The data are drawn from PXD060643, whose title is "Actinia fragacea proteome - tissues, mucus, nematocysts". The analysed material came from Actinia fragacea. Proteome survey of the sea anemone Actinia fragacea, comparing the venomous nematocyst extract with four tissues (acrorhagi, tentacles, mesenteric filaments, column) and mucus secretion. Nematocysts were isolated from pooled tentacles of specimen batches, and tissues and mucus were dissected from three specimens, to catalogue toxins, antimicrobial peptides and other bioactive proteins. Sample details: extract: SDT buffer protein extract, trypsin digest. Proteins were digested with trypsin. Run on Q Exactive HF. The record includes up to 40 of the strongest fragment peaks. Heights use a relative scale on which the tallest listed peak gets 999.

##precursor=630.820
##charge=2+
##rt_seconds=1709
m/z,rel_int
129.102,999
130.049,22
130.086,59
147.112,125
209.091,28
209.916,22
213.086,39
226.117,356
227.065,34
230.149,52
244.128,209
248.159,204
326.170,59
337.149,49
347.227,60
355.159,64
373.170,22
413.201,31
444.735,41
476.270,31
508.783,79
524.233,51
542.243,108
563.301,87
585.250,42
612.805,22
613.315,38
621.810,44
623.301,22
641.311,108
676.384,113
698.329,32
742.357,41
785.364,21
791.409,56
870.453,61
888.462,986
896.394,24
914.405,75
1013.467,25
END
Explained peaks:
y1 +K: 147.112
y3 +TV: 347.227
y5 +TD: 563.301
y6 +I: 676.384
b2 +[-17.0265]-QD: 227.065
b3 +K: 355.159
b5 +TE: 585.250
b6 +I: 698.329
b8 +TD: 914.405
y1-H2O: 129.102
y1-NH3: 130.086
y8-H2O: 888.462
y8-H2O²⁺: 444.735
y9-H2O²⁺: 508.783
b3-H2O: 337.149
b8-H2O: 896.394
prec-H2O²⁺: 621.810
int KT: 230.149
int DK: 244.128
Proposed peptide: [-17.0265]-QDKTEITDTVK 0.70; alternatively [-17.0265]-QDKTEITDVTK 0.30
Two adjacent residues could be the other way round.